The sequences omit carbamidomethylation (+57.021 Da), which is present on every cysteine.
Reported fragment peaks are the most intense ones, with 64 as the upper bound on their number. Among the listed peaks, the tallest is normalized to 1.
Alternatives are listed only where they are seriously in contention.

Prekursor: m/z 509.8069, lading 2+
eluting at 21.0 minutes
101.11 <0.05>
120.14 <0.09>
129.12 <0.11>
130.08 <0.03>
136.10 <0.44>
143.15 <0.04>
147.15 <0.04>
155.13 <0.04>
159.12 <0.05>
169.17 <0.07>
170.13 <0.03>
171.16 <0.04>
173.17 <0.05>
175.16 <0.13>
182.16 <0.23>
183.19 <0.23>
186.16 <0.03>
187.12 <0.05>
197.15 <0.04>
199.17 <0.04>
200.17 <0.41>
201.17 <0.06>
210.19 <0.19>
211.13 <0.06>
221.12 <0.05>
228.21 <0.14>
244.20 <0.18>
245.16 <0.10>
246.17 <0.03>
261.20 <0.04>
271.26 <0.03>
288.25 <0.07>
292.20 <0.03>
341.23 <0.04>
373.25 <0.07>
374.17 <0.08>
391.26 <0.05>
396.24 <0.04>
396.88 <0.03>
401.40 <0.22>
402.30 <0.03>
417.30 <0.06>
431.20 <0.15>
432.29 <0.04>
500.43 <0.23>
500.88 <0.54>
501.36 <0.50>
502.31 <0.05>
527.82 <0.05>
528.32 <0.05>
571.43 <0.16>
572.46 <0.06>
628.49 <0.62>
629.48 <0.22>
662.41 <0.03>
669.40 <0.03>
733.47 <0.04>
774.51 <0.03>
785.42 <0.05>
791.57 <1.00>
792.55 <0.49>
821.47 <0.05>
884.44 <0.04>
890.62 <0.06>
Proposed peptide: QVYGAVIIR
Reliability: 99%
Mods: none
Formula: C47H79N13O12
Calculated mass: 1017.5971 Da
Precursor error: +2.1 ppm
Matched intensity: 66%
Backbone bonds with an ion: 8 of 8
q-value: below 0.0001
Measured neutral mass: 1017.599 Da
Peak annotations: y7 791.57 | y6 628.49 | p-H2O++ 500.88 | y7 13C 792.55 | imm(Y) 136.10 | a2 200.17 | y4 500.43 | y3 401.40 | y6 13C 629.48 | b2-H2O 210.19 | y5 571.43 | b4-NH3 431.20 | b2 228.21 | y1 175.16 | b3-NH3 374.17 | b3-H2O 373.25 | y2 288.25 | y5 13C 572.46 | y8 890.62 | b3 391.26 | a1 101.11 | b4-NH3 13C 432.29 | y7-NH3 774.51 | y3 13C 402.30 | y2-NH3 271.26

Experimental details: Species: Nitrosopumilus maritimus SCM1. Experimental condition: strain: SCM1; material: whole cells; medium: trace metal clean medium with 1 mM ammonia. Digestion was done with trypsin. Instrument: Orbitrap Fusion. Expect fragment mass errors of up to 0.5 m/z.